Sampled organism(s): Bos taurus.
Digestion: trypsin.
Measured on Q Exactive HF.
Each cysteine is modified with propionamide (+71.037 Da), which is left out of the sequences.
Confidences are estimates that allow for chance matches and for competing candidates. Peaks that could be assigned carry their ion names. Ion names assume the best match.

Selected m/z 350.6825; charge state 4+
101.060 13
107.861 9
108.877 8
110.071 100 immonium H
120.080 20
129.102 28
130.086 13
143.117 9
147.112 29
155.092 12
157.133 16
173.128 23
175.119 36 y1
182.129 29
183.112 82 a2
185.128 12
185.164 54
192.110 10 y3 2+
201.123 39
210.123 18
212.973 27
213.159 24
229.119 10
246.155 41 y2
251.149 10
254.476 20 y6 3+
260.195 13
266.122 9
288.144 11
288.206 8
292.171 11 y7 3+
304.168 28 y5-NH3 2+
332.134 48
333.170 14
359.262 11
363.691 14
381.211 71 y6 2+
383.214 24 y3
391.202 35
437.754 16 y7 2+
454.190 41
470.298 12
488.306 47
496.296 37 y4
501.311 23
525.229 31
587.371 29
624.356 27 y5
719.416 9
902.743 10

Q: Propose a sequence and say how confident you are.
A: [Gln->pyro-Glu]-QVEDALHQLHAR
Confidence: high, 99%

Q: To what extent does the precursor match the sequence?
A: theoretical_mz=350.6824; error=+0.3 ppm.

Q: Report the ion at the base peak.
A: Peak m/z 110.071 -> immonium H: the immonium ion of histidine.